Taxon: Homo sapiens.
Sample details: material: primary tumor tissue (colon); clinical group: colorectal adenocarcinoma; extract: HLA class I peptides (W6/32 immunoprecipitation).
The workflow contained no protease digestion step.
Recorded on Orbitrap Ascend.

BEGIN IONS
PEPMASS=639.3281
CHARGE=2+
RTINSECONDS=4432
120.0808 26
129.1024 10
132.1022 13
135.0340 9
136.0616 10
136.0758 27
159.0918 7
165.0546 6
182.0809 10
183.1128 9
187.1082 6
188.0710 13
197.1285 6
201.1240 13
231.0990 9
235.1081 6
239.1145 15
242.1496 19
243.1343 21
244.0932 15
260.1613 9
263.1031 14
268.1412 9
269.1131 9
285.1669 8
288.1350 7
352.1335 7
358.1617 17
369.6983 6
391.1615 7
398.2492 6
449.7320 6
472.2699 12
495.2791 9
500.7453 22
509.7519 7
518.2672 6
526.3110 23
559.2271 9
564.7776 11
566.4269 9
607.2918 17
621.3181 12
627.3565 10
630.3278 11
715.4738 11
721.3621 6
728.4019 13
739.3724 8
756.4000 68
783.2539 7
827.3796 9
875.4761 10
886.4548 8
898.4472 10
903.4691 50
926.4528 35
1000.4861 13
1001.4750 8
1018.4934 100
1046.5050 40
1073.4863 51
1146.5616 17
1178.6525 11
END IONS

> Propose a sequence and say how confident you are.
QRIQTEFDQL - 0.99

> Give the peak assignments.
imm(F) (120.0808); y1 (132.1022); int TE (231.0990); int FD-28 (235.1081); y2-18 (242.1496); y2-17 (243.1343); int DQ (244.0932); y2 (260.1613); int FD (263.1031); b2-17 (268.1412); b2 (285.1669); y3-17 (358.1617); b6-18^2 (369.6983); int FDQ (391.1615); b3 (398.2492); b8-18^2 (500.7453); b8^2 (509.7519); b4 (526.3110); b9-18^2 (564.7776); b5 (627.3565); parent-18^2 (630.3278); a6 (728.4019); b6-17 (739.3724); b6 (756.4000); a7 (875.4761); b7 (903.4691); b8-18 (1000.4861); b8-17 (1001.4750); b8 (1018.4934); b9 (1146.5616)